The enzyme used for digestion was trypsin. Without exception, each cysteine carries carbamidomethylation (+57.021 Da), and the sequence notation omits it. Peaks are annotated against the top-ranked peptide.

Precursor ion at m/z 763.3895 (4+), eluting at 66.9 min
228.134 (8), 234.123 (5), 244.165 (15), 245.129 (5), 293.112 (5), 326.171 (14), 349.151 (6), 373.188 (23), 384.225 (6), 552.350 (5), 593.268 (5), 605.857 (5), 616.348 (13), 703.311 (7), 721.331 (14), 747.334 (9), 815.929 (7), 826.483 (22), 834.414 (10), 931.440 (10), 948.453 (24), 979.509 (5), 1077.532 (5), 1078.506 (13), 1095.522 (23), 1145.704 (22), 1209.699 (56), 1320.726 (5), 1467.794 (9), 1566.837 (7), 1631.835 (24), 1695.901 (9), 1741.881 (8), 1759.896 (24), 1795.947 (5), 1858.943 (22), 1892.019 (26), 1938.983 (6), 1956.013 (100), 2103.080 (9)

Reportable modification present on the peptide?
Yes. Present: oxidation on M24.

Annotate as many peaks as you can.
228.134 -> int IN, 234.123 -> a3, 244.165 -> y2, 245.129 -> int PF, 293.112 -> int EY, 326.171 -> int PVE, 349.151 -> b4, 373.188 -> int PFQ, 384.225 -> int PGTK, 552.350 -> y5-64, 593.268 -> b6, 616.348 -> y5, 703.311 -> b7-18, 721.331 -> b7, 815.929 -> y14^2, 826.483 -> y7, 834.414 -> b8, 931.440 -> b9-17, 948.453 -> b9, 1078.506 -> b10-17, 1095.522 -> b10, 1145.704 -> y11-64, 1209.699 -> y11, 1320.726 -> y12-18, 1467.794 -> y13, 1695.901 -> y15-64, 1741.881 -> y15-18, 1759.896 -> y15, 1858.943 -> y16, 1892.019 -> y17-64, 1938.983 -> y17-17, 1956.013 -> y17, 2103.080 -> y18

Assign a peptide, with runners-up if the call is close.
1. FGGSPFQINFPVEYEEPGTKPLPM(ox)KPK: very strong, 99%

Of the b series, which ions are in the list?
b4, b6, b7, b8, b9 and b10.

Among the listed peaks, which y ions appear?
y2, y5, y7, y11, y13, y14, y15, y16, y17 and y18.

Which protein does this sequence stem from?
SSD domain-containing protein (SMACR_00676, A0A8S8ZV52), residues 200 to 226.